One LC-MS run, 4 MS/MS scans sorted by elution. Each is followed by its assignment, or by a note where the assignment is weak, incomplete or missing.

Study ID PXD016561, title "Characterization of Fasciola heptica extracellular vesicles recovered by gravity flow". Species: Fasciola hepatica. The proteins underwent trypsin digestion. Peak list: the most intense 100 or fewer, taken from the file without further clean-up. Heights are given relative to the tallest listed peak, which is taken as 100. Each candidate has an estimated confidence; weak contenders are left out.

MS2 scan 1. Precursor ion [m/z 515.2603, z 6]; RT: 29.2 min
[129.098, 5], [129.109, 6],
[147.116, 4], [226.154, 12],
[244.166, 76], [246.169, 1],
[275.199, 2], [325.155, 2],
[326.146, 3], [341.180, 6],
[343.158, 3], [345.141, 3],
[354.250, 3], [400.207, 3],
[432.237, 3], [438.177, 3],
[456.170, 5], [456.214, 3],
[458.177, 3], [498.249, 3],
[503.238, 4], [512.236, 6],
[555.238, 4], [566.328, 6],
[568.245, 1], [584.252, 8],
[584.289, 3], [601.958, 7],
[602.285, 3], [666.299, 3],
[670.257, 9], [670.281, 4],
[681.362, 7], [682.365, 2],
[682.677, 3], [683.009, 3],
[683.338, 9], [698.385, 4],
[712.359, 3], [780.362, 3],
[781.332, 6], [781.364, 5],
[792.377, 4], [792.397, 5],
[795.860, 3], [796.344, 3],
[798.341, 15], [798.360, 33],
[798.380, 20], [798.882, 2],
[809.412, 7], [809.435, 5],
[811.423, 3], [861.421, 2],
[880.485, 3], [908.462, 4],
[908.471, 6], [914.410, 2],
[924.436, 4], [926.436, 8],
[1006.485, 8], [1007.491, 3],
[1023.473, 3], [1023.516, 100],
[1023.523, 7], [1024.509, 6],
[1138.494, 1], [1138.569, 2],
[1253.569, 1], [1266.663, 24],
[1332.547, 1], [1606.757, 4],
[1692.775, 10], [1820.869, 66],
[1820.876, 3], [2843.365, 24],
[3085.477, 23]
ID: not identified

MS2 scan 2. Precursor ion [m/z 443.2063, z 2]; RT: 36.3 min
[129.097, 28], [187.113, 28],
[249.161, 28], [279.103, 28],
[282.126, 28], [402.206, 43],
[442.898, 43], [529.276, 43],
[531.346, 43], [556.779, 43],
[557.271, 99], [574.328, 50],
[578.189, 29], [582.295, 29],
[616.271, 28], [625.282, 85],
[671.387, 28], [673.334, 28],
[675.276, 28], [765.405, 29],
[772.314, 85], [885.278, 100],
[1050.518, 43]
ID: no peptide assigned

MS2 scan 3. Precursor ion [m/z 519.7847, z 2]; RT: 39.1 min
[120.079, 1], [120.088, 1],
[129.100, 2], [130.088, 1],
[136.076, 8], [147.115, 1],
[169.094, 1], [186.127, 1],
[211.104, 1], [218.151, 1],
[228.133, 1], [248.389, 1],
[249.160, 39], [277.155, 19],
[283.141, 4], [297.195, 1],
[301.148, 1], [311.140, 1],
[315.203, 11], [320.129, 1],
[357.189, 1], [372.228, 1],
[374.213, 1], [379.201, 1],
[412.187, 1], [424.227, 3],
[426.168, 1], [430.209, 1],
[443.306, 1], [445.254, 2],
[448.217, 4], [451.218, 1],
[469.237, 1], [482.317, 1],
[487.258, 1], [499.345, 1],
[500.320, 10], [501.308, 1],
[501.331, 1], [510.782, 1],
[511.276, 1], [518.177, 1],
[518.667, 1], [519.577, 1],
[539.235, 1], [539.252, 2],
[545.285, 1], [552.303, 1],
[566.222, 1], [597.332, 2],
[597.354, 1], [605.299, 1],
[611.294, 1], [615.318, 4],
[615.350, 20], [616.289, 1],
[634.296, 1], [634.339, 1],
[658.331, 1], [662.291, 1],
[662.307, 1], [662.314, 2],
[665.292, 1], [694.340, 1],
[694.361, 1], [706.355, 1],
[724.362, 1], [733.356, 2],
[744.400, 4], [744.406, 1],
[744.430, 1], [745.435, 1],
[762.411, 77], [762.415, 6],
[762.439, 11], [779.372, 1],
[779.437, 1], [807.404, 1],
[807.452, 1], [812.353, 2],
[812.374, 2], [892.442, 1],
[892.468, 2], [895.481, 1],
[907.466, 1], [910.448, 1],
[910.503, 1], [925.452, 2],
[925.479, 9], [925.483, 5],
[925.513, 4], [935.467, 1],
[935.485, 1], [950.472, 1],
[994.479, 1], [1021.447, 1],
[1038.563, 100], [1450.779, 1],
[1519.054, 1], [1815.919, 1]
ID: unknown

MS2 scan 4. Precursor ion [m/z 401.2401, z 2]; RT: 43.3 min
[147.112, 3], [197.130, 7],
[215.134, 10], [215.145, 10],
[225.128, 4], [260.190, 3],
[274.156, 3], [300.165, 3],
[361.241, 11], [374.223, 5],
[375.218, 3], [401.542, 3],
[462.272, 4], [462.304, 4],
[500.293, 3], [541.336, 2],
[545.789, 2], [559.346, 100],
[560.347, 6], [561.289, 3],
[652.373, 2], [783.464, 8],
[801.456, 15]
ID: ELPTTLK, probability 0.55
Peak assignments:
mz,ion
147.11,y1
361.24,y3
541.34,y5-H2O
559.35,y5
560.35,y5 isotope